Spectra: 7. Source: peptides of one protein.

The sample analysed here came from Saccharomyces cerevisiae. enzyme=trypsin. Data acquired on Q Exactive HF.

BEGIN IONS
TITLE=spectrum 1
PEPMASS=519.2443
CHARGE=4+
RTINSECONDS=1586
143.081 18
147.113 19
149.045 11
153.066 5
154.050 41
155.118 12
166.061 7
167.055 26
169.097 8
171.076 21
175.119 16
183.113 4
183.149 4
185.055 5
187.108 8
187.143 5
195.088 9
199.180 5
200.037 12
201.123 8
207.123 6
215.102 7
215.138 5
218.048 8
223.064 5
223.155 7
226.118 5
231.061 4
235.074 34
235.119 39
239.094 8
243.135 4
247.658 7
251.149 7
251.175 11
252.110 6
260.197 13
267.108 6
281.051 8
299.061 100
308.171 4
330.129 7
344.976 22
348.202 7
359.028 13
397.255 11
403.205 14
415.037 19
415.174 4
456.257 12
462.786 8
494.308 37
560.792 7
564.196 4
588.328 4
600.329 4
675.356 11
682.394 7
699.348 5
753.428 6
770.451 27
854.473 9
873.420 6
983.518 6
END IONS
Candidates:
- SM(+15.99)VDDIYNHETASTPHIK (0.99)
Peaks accounted for: 147.113 y1, 260.197 y2, 397.255 y3, 494.308 y4, 247.658 y4^2+, 682.394 y6, 753.428 y7, 854.473 y8, 983.518 y9, 560.792 y10^2+, 699.348 y12^2+, 235.074 b2, 564.196 b5, 171.076 b2-CH4SO, 330.129 internal VDD, 348.202 internal PHI, 415.174 internal YNH

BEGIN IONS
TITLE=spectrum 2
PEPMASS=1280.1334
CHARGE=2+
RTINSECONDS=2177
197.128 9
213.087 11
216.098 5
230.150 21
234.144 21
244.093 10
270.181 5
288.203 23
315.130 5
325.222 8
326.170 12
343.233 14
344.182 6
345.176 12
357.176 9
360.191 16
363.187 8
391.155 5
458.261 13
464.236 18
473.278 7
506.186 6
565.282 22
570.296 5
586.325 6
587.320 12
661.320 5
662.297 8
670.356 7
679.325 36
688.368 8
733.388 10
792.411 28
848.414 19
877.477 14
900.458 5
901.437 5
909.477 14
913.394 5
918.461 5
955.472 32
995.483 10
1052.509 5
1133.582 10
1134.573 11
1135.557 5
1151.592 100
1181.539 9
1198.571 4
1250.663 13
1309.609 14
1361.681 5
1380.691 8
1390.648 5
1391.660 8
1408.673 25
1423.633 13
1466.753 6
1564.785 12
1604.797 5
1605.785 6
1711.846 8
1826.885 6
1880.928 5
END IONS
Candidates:
- TKIDQFDFGEQVPVYLNTTESK (0.99)
Peaks accounted for: 234.144 y2, 363.187 y3, 464.236 y4, 565.282 y5, 679.325 y6, 792.411 y7, 955.472 y8, 1151.592 y10, 1250.663 y11, 1564.785 y14, 1711.846 y15, 1826.885 y16, 230.150 b2, 343.233 b3, 458.261 b4, 586.325 b5, 733.388 b6, 848.414 b7, 995.483 b8, 1052.509 b9, 1181.539 b10, 1309.609 b11, 1408.673 b12, 1604.797 b14, 1880.928 b16, 345.176 y3-H2O, 661.320 y6-H2O, 662.297 y6-NH3, 1133.582 y10-H2O, 1134.573 y10-NH3, 325.222 b3-H2O, 1198.571 b21-NH3^2+, 197.128 internal VP, 216.098 internal NT, 244.093 internal DQ, 315.130 internal GEQ, 357.176 internal IDQ, 360.191 internal PVY, 473.278 internal PVYL, 506.186 internal DQFD, 587.320 internal PVYLN, 688.368 internal PVYLNT

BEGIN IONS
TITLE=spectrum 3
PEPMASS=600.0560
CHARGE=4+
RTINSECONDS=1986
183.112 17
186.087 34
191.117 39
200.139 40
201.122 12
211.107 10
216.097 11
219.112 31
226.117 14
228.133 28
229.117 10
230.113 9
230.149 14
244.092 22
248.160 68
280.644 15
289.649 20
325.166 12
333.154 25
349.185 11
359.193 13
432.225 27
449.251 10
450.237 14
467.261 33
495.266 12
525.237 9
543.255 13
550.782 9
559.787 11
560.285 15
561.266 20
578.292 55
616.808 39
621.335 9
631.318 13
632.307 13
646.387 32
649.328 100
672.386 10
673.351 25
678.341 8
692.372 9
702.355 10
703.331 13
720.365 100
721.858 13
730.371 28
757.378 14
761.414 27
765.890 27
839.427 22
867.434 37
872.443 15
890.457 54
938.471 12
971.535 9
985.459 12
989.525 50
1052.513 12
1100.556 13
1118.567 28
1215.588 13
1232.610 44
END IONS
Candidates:
- KGYTQAAFANLNEVEDRIETK (0.99)
Peaks accounted for: 248.160 y2, 646.387 y5, 761.414 y6, 890.457 y7, 989.525 y8, 495.266 y8^2+, 1118.567 y9, 559.787 y9^2+, 1232.610 y10, 616.808 y10^2+, 673.351 y11^2+, 730.371 y12^2+, 765.890 y13^2+, 839.427 y14^2+, 349.185 b3, 450.237 b4, 578.292 b5, 289.649 b5^2+, 649.328 b6, 325.166 b6^2+, 720.365 b7, 867.434 b8, 938.471 b9, 1052.513 b10, 230.149 y2-H2O, 359.193 y3-H2O, 872.443 y7-H2O, 1100.556 y9-H2O, 550.782 y9-H2O^2+, 1215.588 y10-NH3, 721.858 y12-NH3^2+, 757.378 y13-NH3^2+, 432.225 b4-H2O, 560.285 b5-H2O, 561.266 b5-NH3, 280.644 b5-H2O^2+, 631.318 b6-H2O, 632.307 b6-NH3, 702.355 b7-H2O, 621.335 a6, 692.372 a7, 186.087 internal AN, 191.117 internal AF-CO, 200.139 internal NL-CO, 201.122 internal EV-CO, 211.107 internal EV-H2O, 216.097 internal NE-CO, 219.112 internal AF, 228.133 internal NL, 229.117 internal EV, 230.113 internal TQ, 244.092 internal NE, 333.154 internal FAN

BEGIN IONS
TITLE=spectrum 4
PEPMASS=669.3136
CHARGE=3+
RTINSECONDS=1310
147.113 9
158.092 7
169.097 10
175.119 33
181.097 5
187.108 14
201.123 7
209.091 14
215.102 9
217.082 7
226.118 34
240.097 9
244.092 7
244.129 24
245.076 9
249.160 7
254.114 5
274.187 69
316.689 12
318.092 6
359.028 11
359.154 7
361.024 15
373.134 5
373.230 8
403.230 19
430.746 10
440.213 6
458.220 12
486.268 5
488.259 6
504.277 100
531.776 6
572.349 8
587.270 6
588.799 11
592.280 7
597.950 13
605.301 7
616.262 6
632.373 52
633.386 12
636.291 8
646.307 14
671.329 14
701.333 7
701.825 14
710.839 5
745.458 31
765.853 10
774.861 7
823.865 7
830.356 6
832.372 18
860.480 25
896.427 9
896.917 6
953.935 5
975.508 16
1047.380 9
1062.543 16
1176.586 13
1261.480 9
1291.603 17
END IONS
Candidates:
- VDKDEQDNSDDLKTEVR (0.99)
Peaks accounted for: 175.119 y1, 274.187 y2, 403.230 y3, 504.277 y4, 632.373 y5, 316.689 y5^2+, 745.458 y6, 373.230 y6^2+, 860.480 y7, 430.746 y7^2+, 975.508 y8, 488.259 y8^2+, 1062.543 y9, 531.776 y9^2+, 1176.586 y10, 588.799 y10^2+, 1291.603 y11, 646.307 y11^2+, 774.861 y13^2+, 832.372 y14^2+, 896.427 y15^2+, 597.950 y15^3+, 953.935 y16^2+, 636.291 y16^3+, 215.102 b2, 458.220 b4, 587.270 b5, 830.356 b7, 1261.480 b11, 158.092 y1-NH3, 486.268 y4-H2O, 244.129 y4-NH3^2+, 701.333 y12-H2O^2+, 701.825 y12-NH3^2+, 765.853 y13-H2O^2+, 823.865 y14-NH3^2+, 440.213 b4-H2O, 187.108 a2, 217.082 internal DE-CO, 244.092 internal QD, 245.076 internal DE, 318.092 internal SDD, 359.154 internal DKD, 373.134 internal DEQ

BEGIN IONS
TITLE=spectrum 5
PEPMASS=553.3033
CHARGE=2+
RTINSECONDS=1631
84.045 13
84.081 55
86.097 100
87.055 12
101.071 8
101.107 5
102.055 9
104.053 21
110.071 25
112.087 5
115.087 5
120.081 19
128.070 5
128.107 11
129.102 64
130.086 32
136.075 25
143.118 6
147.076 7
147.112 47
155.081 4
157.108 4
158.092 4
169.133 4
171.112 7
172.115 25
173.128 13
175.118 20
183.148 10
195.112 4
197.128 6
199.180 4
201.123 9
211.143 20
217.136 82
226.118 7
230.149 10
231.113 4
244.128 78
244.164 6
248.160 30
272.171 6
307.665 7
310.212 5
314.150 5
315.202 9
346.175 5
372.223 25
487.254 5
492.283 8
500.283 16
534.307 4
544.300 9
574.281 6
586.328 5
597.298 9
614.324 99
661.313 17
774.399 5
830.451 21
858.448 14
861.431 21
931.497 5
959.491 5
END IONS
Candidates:
- RTLENPFTK (0.98)
Peaks accounted for: 147.112 y1, 248.160 y2, 492.283 y4, 500.283 b4, 614.324 b5, 307.665 b5^2+, 858.448 b7, 959.491 b8, 129.102 y1-H2O, 130.086 y1-NH3, 230.149 y2-H2O, 931.497 y8-H2O, 597.298 b5-NH3, 586.328 a5, 830.451 a7, 544.300 prec-H2O^2+, 346.175 internal PFT, 84.045 E-H2O immonium, 84.081 K-NH3 immonium, 86.097 L/I immonium, 87.055 N immonium, 101.107 K immonium, 102.055 E immonium, 112.087 R-NH3 immonium, 120.081 F immonium
Further peaks fit a co-eluting peptide: MISISSDGPAK, 2+, precursor 553.28. Ions: 315.202 y3, 372.223 y4, 574.281 y6, 661.313 y7, 774.399 y8, 861.431 y9

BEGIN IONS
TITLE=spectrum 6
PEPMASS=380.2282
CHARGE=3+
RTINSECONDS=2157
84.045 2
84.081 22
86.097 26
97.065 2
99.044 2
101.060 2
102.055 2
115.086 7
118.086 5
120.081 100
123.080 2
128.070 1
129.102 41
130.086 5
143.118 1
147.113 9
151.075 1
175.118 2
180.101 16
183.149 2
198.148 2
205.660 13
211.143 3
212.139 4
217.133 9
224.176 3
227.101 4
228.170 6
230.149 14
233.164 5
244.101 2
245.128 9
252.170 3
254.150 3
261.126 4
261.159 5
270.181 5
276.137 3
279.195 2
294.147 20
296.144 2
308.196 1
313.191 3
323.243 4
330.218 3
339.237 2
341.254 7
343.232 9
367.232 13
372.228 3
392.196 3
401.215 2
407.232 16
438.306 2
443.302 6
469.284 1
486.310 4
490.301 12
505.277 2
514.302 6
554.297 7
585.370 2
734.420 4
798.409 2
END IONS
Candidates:
- VKLPFFLM(+15.99)K (0.99)
Peaks accounted for: 147.113 y1, 294.147 y2, 407.232 y3, 554.297 y4, 228.170 b2, 341.254 b3, 438.306 b4, 585.370 b5, 129.102 y1-H2O, 130.086 y1-NH3, 230.149 y2-CH4SO, 276.137 y2-H2O, 343.232 y3-CH4SO, 490.301 y4-CH4SO, 734.420 y6-CH4SO, 211.143 b2-NH3, 323.243 b3-H2O, 217.133 internal PF-CO, 233.164 internal FL-CO, 245.128 internal PF, 261.126 internal LM(+15.99), 261.159 internal FL, 339.237 internal KLP, 392.196 internal PFF, 505.277 internal LPFF, 84.081 K-NH3 immonium, 86.097 L/I immonium, 120.081 F immonium

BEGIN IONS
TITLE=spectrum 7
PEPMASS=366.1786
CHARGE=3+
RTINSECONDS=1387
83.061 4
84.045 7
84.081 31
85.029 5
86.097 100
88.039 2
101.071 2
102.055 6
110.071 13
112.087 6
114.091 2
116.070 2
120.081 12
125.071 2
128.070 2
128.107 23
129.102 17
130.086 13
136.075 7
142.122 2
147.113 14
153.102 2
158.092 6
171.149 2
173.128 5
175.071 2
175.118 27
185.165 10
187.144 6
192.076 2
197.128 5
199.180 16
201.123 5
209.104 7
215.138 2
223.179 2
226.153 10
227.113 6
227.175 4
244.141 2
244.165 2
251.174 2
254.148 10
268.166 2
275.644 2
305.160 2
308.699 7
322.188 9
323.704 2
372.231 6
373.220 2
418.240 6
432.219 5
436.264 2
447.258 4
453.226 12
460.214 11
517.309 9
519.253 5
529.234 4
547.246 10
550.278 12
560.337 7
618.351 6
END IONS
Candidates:
- SRSESPMFR (0.99)
Peaks accounted for: 175.118 y1, 322.188 y2, 453.226 y3, 550.278 y4, 275.644 y4^2+, 244.141 b2, 460.214 b4, 547.246 b5, 158.092 y1-NH3, 305.160 y2-NH3, 529.234 b5-H2O, 432.219 a4, 519.253 a5, 84.045 E-H2O immonium, 102.055 E immonium, 112.087 R-NH3 immonium, 120.081 F immonium

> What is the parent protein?
Uncharacterized protein YGR237C (YGR237C, P50089).

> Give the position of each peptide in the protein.
SRSESPMFR (123-131), KGYTQAAFANLNEVEDRIETK (194-214), TKIDQFDFGEQVPVYLNTTESK (259-280), VKLPFFLMK (499-507), VDKDEQDNSDDLKTEVR (531-547), RTLENPFTK (561-569), SMVDDIYNHETASTPHIK (667-684).

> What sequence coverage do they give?
That is 105 of 785 residues, so 13%.